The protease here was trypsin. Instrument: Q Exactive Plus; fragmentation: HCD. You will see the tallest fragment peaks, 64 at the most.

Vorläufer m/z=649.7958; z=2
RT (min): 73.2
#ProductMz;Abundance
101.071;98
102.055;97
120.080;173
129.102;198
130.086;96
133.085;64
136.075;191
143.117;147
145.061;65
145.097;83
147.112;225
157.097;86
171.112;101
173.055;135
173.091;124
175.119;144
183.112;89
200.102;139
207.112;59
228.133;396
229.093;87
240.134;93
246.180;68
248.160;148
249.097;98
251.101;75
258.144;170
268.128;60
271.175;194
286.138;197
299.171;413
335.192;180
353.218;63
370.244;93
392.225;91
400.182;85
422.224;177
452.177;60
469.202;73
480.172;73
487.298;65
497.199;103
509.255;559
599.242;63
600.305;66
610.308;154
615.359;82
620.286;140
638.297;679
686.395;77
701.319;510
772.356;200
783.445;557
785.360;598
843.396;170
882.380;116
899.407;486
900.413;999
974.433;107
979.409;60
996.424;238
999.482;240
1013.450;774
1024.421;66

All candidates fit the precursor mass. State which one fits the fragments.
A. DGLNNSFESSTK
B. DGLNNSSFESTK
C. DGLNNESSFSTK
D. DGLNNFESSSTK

D

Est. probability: 0.99
Fragment assignments: y9 = 1013.450 | y6 = 638.297 | y7 = 785.360 | y5 = 509.255 | y8 = 899.407 | LN internal = 228.133 | y9-NH3 = 996.424 | y1 = 147.112 | y1-H2O = 129.102 | b3 = 286.138 | y3 = 335.192 | y4 = 422.224 | F immonium = 120.080 | a3 = 258.144 | y2 = 248.160 | GL-CO internal = 143.117 | y6-H2O = 620.286 | b2 = 173.055 | y8-NH3 = 882.380 | b5-NH3 = 497.199 | GL internal = 171.112 | E immonium = 102.055 | y1-NH3 = 130.086 | NN internal = 229.093 | b4 = 400.182 | a2 = 145.061 | b3-H2O = 268.128